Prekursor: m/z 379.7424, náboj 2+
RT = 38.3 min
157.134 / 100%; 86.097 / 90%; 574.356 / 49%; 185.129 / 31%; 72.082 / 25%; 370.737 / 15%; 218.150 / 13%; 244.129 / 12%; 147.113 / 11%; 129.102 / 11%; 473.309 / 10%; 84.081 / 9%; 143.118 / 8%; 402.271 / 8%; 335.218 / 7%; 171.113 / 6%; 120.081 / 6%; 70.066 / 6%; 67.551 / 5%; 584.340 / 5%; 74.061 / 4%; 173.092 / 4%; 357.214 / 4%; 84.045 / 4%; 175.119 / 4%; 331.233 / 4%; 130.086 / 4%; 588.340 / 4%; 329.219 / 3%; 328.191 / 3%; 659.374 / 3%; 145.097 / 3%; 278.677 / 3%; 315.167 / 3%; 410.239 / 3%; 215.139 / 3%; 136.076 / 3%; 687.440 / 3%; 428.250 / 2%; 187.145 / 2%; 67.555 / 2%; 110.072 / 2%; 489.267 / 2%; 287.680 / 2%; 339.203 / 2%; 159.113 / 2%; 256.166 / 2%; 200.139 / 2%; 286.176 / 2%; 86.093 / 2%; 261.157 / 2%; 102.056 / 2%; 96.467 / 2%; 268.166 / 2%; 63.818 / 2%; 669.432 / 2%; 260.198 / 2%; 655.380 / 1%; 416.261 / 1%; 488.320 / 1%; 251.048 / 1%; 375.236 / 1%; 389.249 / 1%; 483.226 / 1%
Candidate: ALTAAIAK
Probability: 99%
Other candidates: n/a
PTMs: none | Mass error: +0.6 ppm | Protein: 39S ribosomal protein L28, mitochondrial (WBGene00106943, A0A2A6D0H0) | Residues: 147-154 | Observed mass: 757.470 Da | Residues the ladder does not order: none
Annotation: 147.113 = y1 | 218.150 = y2 | 331.233 = y3 | 402.271 = y4 | 473.309 = y5 | 574.356 = y6 | 287.680 = y6^2+ | 687.440 = y7 | 185.129 = b2 | 286.176 = b3 | 357.214 = b4 | 428.250 = b5 | 129.102 = y1-H2O | 130.086 = y1-NH3 | 200.139 = y2-H2O | 278.677 = y6-H2O^2+ | 669.432 = y7-H2O | 335.218 = y7-H2O^2+ | 268.166 = b3-H2O | 339.203 = b4-H2O | 410.239 = b5-H2O | 157.134 = a2 | 329.219 = a4 | 370.737 = p-H2O^2+ | 145.097 = int TA-CO | 173.092 = int TA | 187.145 = int LT-CO | 215.139 = int LT | 244.129 = int TAA | 256.166 = int AAI | 74.061 = immonium T | 84.081 = immonium K-NH3 | 86.097 = immonium L/I

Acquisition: Species in the dataset: Caenorhabditis briggsae and Pristionchus pacificus. Conditions of this sample: material: whole animals (gravid adults); genotype: wild type; treatment: IgG control (rabbit IgG); time: adult; extract: immunoprecipitation. Enzyme: trypsin. Instrument used: Q Exactive Plus. Fragmentation used: HCD.